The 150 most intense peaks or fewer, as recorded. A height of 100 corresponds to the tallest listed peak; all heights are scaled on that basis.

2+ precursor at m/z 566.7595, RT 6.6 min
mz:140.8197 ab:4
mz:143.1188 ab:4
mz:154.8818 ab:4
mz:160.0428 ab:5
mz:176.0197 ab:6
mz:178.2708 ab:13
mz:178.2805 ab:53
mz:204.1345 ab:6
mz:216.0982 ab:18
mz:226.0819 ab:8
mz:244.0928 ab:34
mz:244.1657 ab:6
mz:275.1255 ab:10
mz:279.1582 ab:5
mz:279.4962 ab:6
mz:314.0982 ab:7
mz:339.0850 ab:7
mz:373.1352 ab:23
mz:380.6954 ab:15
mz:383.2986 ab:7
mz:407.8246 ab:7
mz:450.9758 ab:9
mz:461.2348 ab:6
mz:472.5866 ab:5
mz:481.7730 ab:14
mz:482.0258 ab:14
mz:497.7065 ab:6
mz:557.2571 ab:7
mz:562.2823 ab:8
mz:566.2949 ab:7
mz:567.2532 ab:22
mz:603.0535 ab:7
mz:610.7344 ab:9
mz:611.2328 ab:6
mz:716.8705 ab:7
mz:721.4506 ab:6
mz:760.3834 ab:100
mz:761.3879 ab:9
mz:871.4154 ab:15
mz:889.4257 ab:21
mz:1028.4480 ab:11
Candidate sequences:
#1 NEEPTTQEGK [confident, 99%]
Theoretical neutral mass: 1131.5044 Da; Precursor error: +0.0 ppm; Explained intensity: 50%; Backbone bonds with an ion: 5 of 9; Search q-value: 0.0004; From protein: Cytospin-B (SPECC1, Q5M775); Protein positions: 453-462; Organism: Homo sapiens; Observed mass: 1131.504 Da
Annotation:
| m/z | ion |
|---|---|
| 204.1345 | y2 |
| 216.0982 | a2 |
| 226.0819 | b2-H2O |
| 244.0928 | b2 |
| 373.1352 | b3 |
| 380.6954 | y7 2+ |
| 461.2348 | y4 |
| 557.2571 | int(PTTQE) |
| 562.2823 | y5 |
| 760.3834 | y7 |
| 761.3879 | y7 13C |
| 871.4154 | y8-H2O |
| 889.4257 | y8 |

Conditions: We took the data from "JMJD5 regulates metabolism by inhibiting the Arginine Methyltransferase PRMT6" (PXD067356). Species in the dataset: Homo sapiens and Mus musculus. Sample conditions: genotype: JMJD5 wild type. Enzyme: trypsin. Fragment spectra were generated by HCD and measured on Orbitrap Fusion Lumos.